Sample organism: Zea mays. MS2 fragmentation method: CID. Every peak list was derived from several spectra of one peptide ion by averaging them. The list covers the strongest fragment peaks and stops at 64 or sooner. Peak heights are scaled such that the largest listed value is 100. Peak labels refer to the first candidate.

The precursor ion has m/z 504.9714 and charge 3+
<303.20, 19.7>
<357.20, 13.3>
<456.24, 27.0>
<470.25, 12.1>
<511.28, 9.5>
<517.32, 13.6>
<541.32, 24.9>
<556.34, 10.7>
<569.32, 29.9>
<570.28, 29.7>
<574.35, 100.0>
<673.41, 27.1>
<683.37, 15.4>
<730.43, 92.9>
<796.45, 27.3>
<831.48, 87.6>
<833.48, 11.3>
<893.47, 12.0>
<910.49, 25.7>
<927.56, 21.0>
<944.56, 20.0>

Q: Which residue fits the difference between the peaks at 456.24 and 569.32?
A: The gap amounts to 113.08; the matching residue is leucine or isoleucine (L/I) at residue mass 113.08.

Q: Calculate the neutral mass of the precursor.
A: Using (m/z − 1.00728) × 3, the mass is 1511.892 Da.

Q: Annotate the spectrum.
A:
303.20 → y3 +VGK
517.32 → y5 +TI
574.35 → y6 +G
673.41 → y7 +V
730.43 → y8 +G
831.48 → y9 +T
944.56 → y10 +L
456.24 → b5
569.32 → b6 +I
556.34 → y6-H2O
357.20 → y8-NH3 2+
541.32 → a6

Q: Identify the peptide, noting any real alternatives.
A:
1. ALGVDILTGVGTIVGK, probability 99%

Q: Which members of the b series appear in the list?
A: b5 and b6.

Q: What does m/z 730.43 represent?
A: That's y8 at m/z 730.43, in other words the last 8 residues (GVGTIVGK), charge 1+.

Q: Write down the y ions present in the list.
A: y3, y5, y6, y7, y8, y9 and y10.

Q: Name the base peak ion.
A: The peak at m/z 574.35 belongs to y6, i.e. the last 6 residues (GTIVGK), charge 1+.